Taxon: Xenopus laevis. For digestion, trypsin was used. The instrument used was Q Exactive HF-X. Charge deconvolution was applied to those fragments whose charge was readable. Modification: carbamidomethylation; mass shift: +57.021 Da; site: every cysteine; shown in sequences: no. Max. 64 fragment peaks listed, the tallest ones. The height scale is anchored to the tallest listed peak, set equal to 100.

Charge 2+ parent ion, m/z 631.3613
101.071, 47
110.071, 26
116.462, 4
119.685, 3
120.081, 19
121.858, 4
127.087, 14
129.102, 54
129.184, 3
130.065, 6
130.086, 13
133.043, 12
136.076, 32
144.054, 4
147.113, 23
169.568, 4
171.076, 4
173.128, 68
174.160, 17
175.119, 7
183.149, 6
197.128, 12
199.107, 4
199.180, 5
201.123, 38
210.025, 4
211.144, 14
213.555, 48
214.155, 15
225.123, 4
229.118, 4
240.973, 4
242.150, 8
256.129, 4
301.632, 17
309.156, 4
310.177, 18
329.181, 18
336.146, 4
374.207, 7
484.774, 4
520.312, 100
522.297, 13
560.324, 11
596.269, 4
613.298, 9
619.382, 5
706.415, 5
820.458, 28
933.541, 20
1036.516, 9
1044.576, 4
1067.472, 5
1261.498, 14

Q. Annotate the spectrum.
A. 147.11 [y1 +K], 310.18 [y2 +Y], 520.31 [y4 +PL], 619.38 [y5 +V], 706.42 [y6 +S], 820.46 [y7 +N], 933.54 [y8 +I], 201.12 [b2 +SL], 329.18 [b3 +Q], 129.10 [y1-H2O], 130.09 [y1-NH3], 1044.58 [y9-NH3], 522.30 [y9-H2O^2], 173.13 [a2], 183.15 [int PL-CO], 197.13 [int VP], 211.14 [int PL], 214.16 [int LQ-CO], 242.15 [int LQ], 374.21 [int PLY], 101.07 [immonium Q], 136.08 [immonium Y]

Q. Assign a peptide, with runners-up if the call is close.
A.
- SLQINSVPLYK | secure, 99%

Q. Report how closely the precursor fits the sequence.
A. Computed m/z 631.3612, giving +0.2 ppm error.